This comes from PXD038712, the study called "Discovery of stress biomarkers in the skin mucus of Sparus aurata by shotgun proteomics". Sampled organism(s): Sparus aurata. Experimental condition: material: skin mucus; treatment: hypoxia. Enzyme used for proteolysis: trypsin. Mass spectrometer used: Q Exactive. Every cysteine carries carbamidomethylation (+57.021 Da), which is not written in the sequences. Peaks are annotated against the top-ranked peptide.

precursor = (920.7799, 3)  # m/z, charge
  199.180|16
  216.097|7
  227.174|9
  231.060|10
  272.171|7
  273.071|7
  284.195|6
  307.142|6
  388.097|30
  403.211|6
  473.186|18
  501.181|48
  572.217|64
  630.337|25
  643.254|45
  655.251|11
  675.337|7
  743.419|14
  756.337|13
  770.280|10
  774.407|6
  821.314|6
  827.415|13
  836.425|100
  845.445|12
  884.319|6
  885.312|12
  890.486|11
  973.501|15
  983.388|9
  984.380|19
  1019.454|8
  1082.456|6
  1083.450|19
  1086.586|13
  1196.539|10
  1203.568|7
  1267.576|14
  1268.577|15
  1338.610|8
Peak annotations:
272.171: y2
403.211: y3
630.337: y6
743.419: y7
890.486: y8
1267.576: y21++
227.174: b2
199.180: a2
Peptide call: LLETLQENHYQEDEQFLGAVMPR
Estimated confidence: 90%
Competing matches: -
Modified residues: none
Molecular formula: C121H186N32O40S
Theoretical neutral mass: 2759.3225 Da
Backbone bonds with an ion: 6 of 22
Protein match: Selenide, water dikinase 1 (SEPHS1, A0A671Y5H8)
Taxon: Sparus aurata
Measured neutral mass: 2759.318 Da